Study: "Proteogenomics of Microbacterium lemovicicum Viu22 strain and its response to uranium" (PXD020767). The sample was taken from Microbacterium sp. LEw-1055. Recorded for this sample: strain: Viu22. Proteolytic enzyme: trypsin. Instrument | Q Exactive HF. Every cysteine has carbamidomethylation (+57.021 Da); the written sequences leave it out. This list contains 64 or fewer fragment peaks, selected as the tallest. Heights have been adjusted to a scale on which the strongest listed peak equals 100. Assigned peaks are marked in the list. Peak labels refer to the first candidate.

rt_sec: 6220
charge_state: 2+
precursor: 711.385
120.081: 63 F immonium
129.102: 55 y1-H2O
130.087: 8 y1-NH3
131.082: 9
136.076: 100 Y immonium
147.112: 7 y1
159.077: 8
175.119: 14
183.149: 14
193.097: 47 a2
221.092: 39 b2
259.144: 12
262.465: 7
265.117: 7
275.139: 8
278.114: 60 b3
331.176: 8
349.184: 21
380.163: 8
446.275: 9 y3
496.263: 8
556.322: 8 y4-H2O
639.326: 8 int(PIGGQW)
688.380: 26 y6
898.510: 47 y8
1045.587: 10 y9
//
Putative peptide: GYGVFPIGGQWLK, 0.99
Modifications: none
Elemental formula: C70H100N16O16
Calculated monoisotopic mass: 1420.7503 Da
Bond coverage: 7 of 12
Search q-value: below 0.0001
From protein: Probable malate:quinone oxidoreductase (mqo, A0A2T7W5Q0)
Precursor neutral mass: 1420.755 Da
Order not shown by the fragments: G1-Y2, P6-I7, G8-Q10, W11-L12